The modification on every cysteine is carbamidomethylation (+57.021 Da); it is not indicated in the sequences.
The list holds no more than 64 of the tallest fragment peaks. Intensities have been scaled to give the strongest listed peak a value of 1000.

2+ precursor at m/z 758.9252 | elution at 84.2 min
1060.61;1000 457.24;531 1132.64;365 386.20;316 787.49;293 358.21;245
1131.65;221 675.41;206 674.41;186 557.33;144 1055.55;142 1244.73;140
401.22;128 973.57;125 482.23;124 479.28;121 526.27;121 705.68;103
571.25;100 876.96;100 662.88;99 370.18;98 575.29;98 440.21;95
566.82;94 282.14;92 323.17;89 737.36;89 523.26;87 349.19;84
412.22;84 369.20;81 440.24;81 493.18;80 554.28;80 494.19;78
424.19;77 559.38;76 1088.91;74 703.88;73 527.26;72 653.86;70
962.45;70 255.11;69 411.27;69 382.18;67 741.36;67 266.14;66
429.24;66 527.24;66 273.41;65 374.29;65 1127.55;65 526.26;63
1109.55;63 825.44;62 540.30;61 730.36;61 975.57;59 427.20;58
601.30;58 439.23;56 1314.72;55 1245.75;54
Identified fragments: y5 (559.38) | y6 (674.41) | y7 (787.49) | y8 (973.57) | y9 (1060.61) | y10 (1131.65) | y11 (1244.73) | b4 (386.20) | b5 (457.24) | b7 (730.36) | y10-H2O++ (557.33) | b3-H2O (255.11) | b5-H2O (439.23) | b5-NH3 (440.21) | b6-H2O (526.26) | b6-NH3 (527.24) | b11-NH3 (1127.55) | a4 (358.21)
Best candidate: GTNLASWLDSVLLK
P(correct): 99%
Other candidates: -
Modified residues: none; Elemental formula: C69H113N17O21; Calculated mass: 1515.8297 Da; Error: +4.1 ppm; Bond coverage: 7 of 13; Order not fixed by the main ion series: G1-N3, S10-K14

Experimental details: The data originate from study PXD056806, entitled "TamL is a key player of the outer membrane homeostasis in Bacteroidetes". The biological material was derived from Flavobacterium johnsoniae. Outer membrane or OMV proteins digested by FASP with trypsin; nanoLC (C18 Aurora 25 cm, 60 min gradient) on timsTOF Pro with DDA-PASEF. Experimental condition: medium: CYE medium. Proteins were digested with trypsin. The instrument was timsTOF Pro.